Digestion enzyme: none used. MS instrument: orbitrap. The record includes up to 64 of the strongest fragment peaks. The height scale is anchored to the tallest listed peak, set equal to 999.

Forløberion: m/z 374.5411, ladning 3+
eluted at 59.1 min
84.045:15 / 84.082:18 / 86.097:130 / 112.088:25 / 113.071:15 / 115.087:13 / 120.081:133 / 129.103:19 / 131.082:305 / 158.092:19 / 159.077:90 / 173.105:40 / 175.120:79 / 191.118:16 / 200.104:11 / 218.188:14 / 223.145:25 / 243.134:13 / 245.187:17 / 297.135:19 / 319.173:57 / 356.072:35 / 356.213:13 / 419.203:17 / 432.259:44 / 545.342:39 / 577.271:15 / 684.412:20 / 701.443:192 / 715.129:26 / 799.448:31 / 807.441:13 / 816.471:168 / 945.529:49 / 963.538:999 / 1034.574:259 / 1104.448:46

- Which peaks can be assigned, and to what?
  175.120 (y1+ +R), 319.173 (y3+ +GS), 432.259 (y4+ +L), 545.342 (y5+ +I), 701.443 (y6+ +R), 816.471 (y7+ +D), 963.538 (y8+ +F), 1034.574 (y9+ +A), 159.077 (b2+ +SA), 577.271 (b5+ +FDR), 158.092 (y1-NH3+), 684.412 (y6-NH3+), 799.448 (y7-NH3+), 945.529 (y8-H2O+), 131.082 (a2+), 419.203 (FDR internal), 86.097 (L/I immonium), 112.088 (R-NH3 immonium), 120.081 (F immonium)

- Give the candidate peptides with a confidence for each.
  - SAFDRILGSR - confident